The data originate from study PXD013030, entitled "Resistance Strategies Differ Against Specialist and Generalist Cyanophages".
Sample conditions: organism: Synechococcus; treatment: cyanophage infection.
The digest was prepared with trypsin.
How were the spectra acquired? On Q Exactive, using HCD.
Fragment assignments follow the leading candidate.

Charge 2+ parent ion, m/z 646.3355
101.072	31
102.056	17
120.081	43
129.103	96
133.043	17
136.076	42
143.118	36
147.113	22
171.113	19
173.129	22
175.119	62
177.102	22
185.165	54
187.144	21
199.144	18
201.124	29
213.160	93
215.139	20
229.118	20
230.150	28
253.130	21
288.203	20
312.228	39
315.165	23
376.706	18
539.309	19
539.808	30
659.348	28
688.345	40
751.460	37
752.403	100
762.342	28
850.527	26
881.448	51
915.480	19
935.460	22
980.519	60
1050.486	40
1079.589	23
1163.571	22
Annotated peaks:
y1 175.119
y2 288.203
y6 659.348
y8 935.460
y9 1050.486
y10 1163.571
immonium E 102.056
immonium F 120.081
Sequence: KLDFEDAANLR (prob. 99%)
PTMs: none | Molecular formula: C56H90N16O19 | Calculated mass: 1290.6568 Da | Intensity explained: 18% | Neutral mass: 1290.656 Da